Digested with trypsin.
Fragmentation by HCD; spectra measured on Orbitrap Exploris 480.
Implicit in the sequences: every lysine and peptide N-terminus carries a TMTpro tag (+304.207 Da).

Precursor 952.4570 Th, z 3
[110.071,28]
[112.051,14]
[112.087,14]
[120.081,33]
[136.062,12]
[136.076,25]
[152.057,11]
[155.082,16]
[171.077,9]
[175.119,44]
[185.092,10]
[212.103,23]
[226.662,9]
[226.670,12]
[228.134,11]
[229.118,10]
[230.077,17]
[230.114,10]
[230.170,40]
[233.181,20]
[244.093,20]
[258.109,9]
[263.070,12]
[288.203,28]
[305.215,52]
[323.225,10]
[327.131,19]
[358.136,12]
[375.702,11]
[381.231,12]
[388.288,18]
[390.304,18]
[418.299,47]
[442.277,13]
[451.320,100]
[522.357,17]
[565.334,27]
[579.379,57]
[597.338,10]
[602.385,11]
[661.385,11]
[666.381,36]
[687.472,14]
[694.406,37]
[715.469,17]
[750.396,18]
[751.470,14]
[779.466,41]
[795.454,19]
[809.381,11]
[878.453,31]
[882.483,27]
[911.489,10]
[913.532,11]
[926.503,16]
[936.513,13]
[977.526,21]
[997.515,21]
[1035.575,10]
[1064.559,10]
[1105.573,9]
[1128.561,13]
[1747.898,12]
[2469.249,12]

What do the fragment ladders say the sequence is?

The neutral mass is 2854.349 Da for the 3+ precursor at m/z 952.4570.

The y ladder begins at 19.018 (water plus a proton) and is read from the C-terminus:
y1 451.320: +432.302 = K(+304.21)
y2 522.357: +71.037 = A
y3 579.379: +57.022 = G
y4 694.406: +115.027 = D
y5 795.454: +101.048 = T
y6 882.483: +87.029 = S
y7 997.515: +115.032 = D
Last y ion to MH+: 1857.84 = a gap of unknown composition

With a proton (1.007) as the starting point, the b ladder from the N-terminus reads:
b1 418.299: +417.292 = L/I with the terminal +304.21
b2 565.334: +147.035 = M(+15.99)
b3 666.381: +101.047 = T
b4 779.466: +113.085 = L/I
b5 926.503: +147.037 = M(+15.99)
b7 1128.561: +202.058 = perhaps A + M, or C + V, or D + S (order unknown)

Between the cleavages of b 1128.561 and y 997.515, by the precursor mass: 730.29 = a gap of unknown composition

Sequence with mass gaps: LM(+15.99)TLM(+15.99)[202.058 Da][730.29 Da]DSTDGAK. Mass does not tell L from I, so L stands for either.

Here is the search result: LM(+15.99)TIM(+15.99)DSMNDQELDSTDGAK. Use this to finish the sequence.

- DS: calculated 202.059, observed 202.058
- MNDQEL: calculated 730.296, observed 730.29
The peptide's calculated mass is 2854.353 Da.

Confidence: 99%
Ions assigned: 244.093 [internal-DGA]; 305.215 [cleaved tag]; 358.136 [internal-NDQ]; 390.304 [a1]; 418.299 [b1]; 451.320 [y1]; 522.357 [y2]; 565.334 [b2]; 579.379 [y3]; 602.385 [b3-CH4SO]; 666.381 [b3]; 694.406 [y4]; 715.469 [b4-CH4SO]; 751.470 [a4]; 779.466 [b4]; 795.454 [y5]; 882.483 [y6]; 926.503 [b5]; 977.526 [b6-CH4SO]; 997.515 [y7]; 1064.559 [b7-CH4SO]; 1128.561 [b7]